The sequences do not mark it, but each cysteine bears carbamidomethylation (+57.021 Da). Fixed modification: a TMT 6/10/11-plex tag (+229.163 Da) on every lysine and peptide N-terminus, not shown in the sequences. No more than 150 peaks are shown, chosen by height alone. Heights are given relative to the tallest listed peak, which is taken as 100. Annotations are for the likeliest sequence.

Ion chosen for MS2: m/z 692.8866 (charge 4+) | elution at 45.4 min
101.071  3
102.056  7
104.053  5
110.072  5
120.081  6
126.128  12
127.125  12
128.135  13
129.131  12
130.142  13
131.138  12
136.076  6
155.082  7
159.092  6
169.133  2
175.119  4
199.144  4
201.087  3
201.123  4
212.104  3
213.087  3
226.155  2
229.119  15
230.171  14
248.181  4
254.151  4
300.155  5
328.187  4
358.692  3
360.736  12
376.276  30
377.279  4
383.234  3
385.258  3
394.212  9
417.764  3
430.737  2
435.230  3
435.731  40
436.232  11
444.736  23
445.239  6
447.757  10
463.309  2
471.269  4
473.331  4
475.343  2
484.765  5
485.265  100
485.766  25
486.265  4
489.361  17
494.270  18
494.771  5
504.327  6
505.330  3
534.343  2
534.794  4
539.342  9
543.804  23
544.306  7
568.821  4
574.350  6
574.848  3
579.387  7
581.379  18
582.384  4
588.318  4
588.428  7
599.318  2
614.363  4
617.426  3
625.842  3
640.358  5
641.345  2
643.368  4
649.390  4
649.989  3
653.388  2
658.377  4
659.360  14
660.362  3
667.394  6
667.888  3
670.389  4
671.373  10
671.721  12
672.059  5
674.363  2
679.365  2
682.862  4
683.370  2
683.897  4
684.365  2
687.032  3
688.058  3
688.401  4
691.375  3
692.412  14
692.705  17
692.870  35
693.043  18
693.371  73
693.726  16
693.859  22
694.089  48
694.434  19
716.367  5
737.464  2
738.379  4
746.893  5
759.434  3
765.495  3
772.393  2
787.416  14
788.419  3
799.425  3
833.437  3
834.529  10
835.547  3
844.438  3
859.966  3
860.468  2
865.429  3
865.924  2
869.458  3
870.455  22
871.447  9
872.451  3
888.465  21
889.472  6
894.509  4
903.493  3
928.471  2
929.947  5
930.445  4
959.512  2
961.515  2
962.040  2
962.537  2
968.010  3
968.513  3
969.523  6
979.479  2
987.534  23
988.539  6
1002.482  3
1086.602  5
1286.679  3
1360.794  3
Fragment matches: 102.056 -> immonium E, 126.128 -> reporter ion, 127.125 -> reporter ion, 128.135 -> reporter ion, 129.131 -> reporter ion, 130.142 -> reporter ion, 131.138 -> reporter ion, 136.076 -> immonium Y, 159.092 -> immonium W, 175.119 -> y1, 230.171 -> intact tag, 385.258 -> y3, 417.764 -> y8 2+, 574.350 -> b6 2+, 574.848 -> b6 2+ iso1, 581.379 -> y5, 582.384 -> y5 iso1, 658.377 -> b7-H2O 2+, 667.394 -> b7 2+, 737.464 -> y7, 759.434 -> b9 2+, 834.529 -> y8, 859.966 -> b12 2+, 860.468 -> b12 2+ iso1, 903.493 -> b13 2+, 959.512 -> b14-NH3 2+, 968.010 -> b14 2+, 968.513 -> b14 2+ iso1
Putative IDs:
1) NKPYVSWPSSGGSEPGVPVPLR, 90%
Molecular formula: C121[13C]8H200N30[15N]2O35 | Theoretical neutral mass: 2767.5063 Da | Precursor error: +4.0 ppm | Intensity explained: 15% | Bond coverage: 10 of 21 | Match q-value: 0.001 | From protein: Serine/threonine-protein kinase MRCK beta (Cdc42bpb, Q7TT49) | Residues: 1637-1658 | Taxon: Rattus norvegicus | Neutral mass: 2767.517 Da

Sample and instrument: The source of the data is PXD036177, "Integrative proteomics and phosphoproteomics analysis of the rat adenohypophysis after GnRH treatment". Sample organism: Rattus norvegicus. Sample conditions: material: adenohypophysis; multiplexed conditions: negative control and GnRH (gonadorelin) treated. Proteolysis: trypsin. The instrument was Q Exactive HF, and the fragmentation method was HCD.